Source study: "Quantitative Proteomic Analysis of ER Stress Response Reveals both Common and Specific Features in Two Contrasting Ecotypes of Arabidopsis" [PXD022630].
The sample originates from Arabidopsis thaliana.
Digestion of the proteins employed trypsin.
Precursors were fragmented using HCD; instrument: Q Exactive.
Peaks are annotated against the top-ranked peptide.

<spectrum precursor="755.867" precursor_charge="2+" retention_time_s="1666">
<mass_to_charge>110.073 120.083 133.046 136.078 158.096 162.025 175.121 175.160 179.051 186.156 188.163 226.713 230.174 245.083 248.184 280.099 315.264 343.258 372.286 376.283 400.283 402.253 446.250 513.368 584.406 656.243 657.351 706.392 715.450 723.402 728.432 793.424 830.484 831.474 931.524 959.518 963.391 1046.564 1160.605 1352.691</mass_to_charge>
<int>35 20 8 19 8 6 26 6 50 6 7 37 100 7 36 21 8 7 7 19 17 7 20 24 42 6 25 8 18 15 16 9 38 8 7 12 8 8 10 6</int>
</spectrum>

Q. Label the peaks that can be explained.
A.
y1 179.051
y2 280.099
b2 400.283
b3 513.368
b4 584.406
b5 715.450
b6 830.484
b7 959.518
b8 1046.564
b9 1160.605
a2 372.286
a7 931.524
immonium C(cam) 133.046
cleaved tag 230.174
b6 13C 831.474

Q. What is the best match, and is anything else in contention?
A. [TMT6plex]-GILAMDESNATC[Carbamidomethyl] [99%]